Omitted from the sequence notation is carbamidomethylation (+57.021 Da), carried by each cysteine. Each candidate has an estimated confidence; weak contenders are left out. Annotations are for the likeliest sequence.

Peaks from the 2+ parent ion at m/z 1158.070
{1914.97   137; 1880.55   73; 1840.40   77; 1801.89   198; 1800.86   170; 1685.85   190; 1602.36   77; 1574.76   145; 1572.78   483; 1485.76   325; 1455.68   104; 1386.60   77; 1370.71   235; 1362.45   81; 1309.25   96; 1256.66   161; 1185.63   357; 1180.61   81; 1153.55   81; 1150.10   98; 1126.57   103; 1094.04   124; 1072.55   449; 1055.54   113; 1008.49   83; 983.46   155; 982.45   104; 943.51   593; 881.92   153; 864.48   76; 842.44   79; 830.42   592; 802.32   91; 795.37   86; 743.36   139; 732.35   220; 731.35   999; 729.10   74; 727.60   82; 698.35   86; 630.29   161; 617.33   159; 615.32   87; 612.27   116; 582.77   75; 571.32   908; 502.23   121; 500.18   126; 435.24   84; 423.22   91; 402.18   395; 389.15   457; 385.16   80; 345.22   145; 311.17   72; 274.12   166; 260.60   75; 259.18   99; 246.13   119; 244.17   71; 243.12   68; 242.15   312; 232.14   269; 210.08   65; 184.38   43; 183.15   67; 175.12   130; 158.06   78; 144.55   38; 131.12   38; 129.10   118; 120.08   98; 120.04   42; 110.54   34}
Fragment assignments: 731.35 y6; 571.32 y5; 943.51 y8; 830.42 b7; 1572.78 y14; 389.15 internal CLD; 1072.55 y9; 402.18 b3; 1185.63 y10; 1485.76 y13; 242.15 b2; 232.14 y2; 1370.71 y12; 1685.85 y15; 1800.86 y16; 274.12 internal CL; 1256.66 y11; 630.29 b5; 345.22 y3; 743.36 b6; 175.12 y1; 502.23 internal CLDL; 246.13 internal CL-CO; 612.27 b5-H2O; 385.16 b3-NH3
Best candidate: LQCLDLSDNALEIVCPEIGR
Estimated confidence: almost certain, 99%
Molecular formula: C97H163N27O34S2; Observed mass: 2314.125 Da; Residues the ladder does not order: L1-Q2, I13-V14, P16-E17

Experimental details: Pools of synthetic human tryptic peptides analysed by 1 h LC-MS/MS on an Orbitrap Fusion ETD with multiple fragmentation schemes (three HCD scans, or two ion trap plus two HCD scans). Experimental condition: run type: standard. Fragmentation was carried out by HCD. Origin: chemical peptide synthesis.